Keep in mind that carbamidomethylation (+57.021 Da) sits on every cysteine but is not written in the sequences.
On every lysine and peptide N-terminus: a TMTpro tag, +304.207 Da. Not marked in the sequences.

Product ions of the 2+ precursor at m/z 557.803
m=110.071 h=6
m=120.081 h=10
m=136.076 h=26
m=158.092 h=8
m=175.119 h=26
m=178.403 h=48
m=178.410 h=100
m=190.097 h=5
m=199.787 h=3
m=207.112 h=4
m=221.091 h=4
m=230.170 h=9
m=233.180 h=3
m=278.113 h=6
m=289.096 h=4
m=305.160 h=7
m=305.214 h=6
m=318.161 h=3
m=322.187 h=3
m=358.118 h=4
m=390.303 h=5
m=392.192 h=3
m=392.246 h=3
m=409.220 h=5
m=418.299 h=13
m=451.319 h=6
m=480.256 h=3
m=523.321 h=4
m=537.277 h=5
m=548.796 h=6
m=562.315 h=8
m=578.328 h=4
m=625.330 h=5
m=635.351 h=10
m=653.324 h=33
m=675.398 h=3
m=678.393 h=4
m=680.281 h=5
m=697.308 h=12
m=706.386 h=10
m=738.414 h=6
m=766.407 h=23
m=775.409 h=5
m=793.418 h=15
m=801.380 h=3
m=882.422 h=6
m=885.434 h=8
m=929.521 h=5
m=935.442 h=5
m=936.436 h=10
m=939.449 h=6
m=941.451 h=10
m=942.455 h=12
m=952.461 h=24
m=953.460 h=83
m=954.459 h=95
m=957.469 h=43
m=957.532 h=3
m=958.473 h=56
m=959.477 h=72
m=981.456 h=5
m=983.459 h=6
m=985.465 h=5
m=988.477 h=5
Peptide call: LCGASFR (confidence 0.99)
Matched intensity: 17%
Cleavages seen: 6 of 6
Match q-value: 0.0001
Protein: Transcription factor E4F1 (E4F1, Q66K89)
Precursor neutral mass: 1113.591 Da
Fragment assignments:
y1	175.119
y2	322.187
y3	409.220
y4	480.256
y5	537.277
y6	697.308
b1	418.299
b2	578.328
b3	635.351
b4	706.386
b5	793.418
y1-NH3	158.092
y2-NH3	305.160
y3-NH3	392.192
y6-NH3	680.281
b5-H2O	775.409
a1	390.303
a4	678.393
prec-H2O++	548.796
immonium F	120.081
cleaved tag	305.214

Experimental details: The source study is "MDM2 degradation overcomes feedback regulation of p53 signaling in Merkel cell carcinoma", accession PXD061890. The specimen is from Homo sapiens. Digestion enzyme: trypsin. For these measurements the instrument was Orbitrap Fusion Lumos and fragmentation was done by HCD.